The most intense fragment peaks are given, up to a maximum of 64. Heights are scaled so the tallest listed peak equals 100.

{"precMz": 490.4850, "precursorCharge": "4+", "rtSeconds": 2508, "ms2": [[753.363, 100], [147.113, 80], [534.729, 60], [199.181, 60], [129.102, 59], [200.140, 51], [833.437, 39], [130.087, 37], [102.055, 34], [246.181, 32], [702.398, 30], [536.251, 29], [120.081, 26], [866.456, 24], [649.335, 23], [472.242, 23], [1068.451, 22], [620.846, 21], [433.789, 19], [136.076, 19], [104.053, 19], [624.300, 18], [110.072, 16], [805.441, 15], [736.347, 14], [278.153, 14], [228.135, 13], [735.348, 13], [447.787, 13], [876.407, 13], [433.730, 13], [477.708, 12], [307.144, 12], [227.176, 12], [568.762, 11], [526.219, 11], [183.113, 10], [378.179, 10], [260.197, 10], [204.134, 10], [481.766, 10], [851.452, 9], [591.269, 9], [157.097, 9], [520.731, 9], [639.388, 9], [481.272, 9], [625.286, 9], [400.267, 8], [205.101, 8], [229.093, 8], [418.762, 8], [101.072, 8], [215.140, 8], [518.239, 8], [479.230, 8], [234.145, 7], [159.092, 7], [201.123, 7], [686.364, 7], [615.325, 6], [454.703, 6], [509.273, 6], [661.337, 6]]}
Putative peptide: TGVHHYSGN(deam)NIELGTACGK
Confidence in the match: 0.65
Close rivals: TGVHHYSGNN(deam)IELGTACGK, 0.15; none of these, 0.20
Measured neutral mass: 1957.911 Da
Peak annotations (best match):
| m/z | ion |
|---|---|
| 147.113 | y_1 |
| 204.134 | y_2 |
| 307.144 | y_3 |
| 378.179 | y_4 |
| 479.230 | y_5 |
| 536.251 | y_6 |
| 649.335 | y_7 |
| 477.708 | b_9++ |
| 1068.451 | b_10 |
| 534.729 | b_10++ |
| 591.269 | b_11++ |
| 129.102 | y_1-H2O |
| 130.087 | y_1-NH3 |
| 518.239 | y_6-H2O |
| 526.219 | b_10-NH3++ |
| 102.055 | imm E |
| 110.072 | imm H |
| 136.076 | imm Y |

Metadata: Sample origin: Mus musculus. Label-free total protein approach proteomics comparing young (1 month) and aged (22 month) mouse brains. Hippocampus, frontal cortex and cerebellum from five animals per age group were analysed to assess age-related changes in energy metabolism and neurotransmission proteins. Conditions of this sample: strain: C57BL/10J; extract: SDS lysate, MED FASP LysC and trypsin digest. Digested with trypsin. The instrument was Q Exactive HF, and the fragmentation method was HCD.